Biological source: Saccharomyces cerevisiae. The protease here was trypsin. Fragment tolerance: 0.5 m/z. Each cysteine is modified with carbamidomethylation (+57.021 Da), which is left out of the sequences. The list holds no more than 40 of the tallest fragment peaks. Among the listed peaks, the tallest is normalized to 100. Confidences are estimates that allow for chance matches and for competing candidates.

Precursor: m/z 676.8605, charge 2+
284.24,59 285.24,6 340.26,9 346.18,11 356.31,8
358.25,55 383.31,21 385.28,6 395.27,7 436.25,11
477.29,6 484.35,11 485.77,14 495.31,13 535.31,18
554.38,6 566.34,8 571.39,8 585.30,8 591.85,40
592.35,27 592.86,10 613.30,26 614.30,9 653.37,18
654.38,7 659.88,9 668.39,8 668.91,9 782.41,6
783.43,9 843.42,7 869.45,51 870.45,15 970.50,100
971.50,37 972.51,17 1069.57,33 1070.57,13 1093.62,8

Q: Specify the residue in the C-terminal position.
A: Lysine (K).

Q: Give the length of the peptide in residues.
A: It has 13 residues.

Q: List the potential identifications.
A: GILVTSESAHPNK [very strong, 99%]

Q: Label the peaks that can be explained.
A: 358.25 y3, 495.31 y4, 566.34 y5, 653.37 y6, 782.41 y7, 869.45 y8, 970.50 y9, 485.77 y9++, 1069.57 y10, 535.31 y10++, 591.85 y11++, 284.24 b3, 383.31 b4, 484.35 b5, 571.39 b6, 340.26 y3-H2O, 477.29 y4-H2O, 554.38 b6-NH3, 654.38 y6 isotope, 870.45 y8 isotope, 971.50 y9 isotope, 1070.57 y10 isotope

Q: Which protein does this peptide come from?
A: UPF0674 endoplasmic reticulum membrane protein YNR021W (YNR021W, P53723), residues 170 to 182.